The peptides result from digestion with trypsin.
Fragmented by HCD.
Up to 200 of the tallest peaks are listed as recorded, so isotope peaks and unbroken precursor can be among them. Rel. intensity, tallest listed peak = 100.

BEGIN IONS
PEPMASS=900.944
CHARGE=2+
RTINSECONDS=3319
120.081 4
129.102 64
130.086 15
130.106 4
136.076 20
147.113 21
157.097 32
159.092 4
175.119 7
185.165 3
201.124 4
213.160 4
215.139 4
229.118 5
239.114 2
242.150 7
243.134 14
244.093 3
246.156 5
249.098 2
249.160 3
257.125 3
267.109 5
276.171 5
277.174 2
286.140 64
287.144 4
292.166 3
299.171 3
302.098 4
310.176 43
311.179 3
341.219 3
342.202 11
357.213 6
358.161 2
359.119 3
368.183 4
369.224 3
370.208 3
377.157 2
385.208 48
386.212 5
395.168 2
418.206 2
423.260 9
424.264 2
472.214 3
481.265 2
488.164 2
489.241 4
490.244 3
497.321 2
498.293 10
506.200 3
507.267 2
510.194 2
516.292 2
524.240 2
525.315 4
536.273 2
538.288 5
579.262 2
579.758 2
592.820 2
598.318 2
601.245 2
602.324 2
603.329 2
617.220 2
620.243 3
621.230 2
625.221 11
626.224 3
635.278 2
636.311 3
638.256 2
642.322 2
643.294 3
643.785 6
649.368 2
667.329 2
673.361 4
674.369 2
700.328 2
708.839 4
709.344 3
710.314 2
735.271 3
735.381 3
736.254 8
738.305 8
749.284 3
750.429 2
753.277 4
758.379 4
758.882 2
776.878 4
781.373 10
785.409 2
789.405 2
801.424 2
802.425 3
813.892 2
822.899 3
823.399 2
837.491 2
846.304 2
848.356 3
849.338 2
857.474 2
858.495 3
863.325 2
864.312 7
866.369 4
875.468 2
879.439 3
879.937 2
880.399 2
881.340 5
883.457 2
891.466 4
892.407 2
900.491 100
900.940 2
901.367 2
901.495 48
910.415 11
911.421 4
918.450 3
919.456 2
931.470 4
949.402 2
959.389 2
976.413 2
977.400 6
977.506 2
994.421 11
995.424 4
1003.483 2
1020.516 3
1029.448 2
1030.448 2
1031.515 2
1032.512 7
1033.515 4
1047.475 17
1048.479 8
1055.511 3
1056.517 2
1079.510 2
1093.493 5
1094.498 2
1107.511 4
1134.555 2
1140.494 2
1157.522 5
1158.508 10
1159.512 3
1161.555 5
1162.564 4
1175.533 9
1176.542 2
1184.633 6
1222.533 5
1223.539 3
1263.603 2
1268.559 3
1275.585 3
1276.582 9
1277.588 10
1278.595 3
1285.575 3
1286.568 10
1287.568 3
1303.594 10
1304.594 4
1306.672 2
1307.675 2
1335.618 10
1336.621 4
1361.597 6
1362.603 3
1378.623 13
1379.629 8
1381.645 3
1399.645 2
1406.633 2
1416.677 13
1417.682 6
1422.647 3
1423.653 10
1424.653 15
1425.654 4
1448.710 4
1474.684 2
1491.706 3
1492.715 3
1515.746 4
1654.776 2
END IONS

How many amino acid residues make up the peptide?
14 residues.

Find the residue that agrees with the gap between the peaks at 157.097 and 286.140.
The residue mass of glutamate (E) is 129.043, which matches the gap of 129.043.

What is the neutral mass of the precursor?
The expression (m/z − 1.00728) × 2 evaluates to 1799.873 Da.

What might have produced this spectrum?
[Carbamyl]-IEVLQQHENEDIYK, 0.99

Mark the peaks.
y1 147.113
y2 310.176
y3 423.260
y4 538.288
y5 667.329
y6 781.373
y7 910.415
y8 1047.475
y8^2+ 524.240
y9 1175.533
y10 1303.594
y11 1416.677
y11^2+ 708.839
y12 1515.746
y12^2+ 758.379
y13^2+ 822.899
b1 157.097
b2 286.140
b3 385.208
b4 498.293
b7 891.466
b8 1020.516
b9 1134.555
b10 1263.603
b11 1378.623
b12 1491.706
b13 1654.776
y1-NH3 130.086
y2-H2O 292.166
y7-H2O 892.407
y9-H2O 1157.522
y9-NH3 1158.508
y9-H2O^2+ 579.262
y10-H2O 1285.575
y10-NH3 1286.568
y10-H2O^2+ 643.294
y10-NH3^2+ 643.785
y11-NH3 1399.645
y11-NH3^2+ 700.328
y13-H2O^2+ 813.892
b8-NH3 1003.483
b11-NH3 1361.597
b12-NH3 1474.684
a1 129.102
a3 357.213
prec^2+ 900.940
VL-CO internal 185.165
EV-CO internal 201.124
VL internal 213.160
EV internal 229.118
HE-CO internal 239.114
LQ internal 242.150
EN internal 244.093
HE-H2O internal 249.098
QQ internal 257.125
HE internal 267.109
VLQ internal 341.219
EVL internal 342.202
EDI internal 358.161
NED internal 359.119
LQQ internal 370.208
QHE-H2O internal 377.157
QHE internal 395.168
ENED internal 488.164
LQQH internal 507.267
HENE internal 510.194
imm(Y) 136.076
a1 isotope 130.106
b2 isotope 287.144
y2 isotope 311.179
b3 isotope 386.212
y3 isotope 424.264
y11^2+ isotope 709.344
y12^2+ isotope 758.882
y13^2+ isotope 823.399
y7 isotope 911.421
y8 isotope 1048.479
y9-NH3 isotope 1159.512
y9 isotope 1176.542
y10-NH3 isotope 1287.568
y10 isotope 1304.594
b11-NH3 isotope 1362.603
b11 isotope 1379.629
y11 isotope 1417.682
b12 isotope 1492.715

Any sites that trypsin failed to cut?
It has none.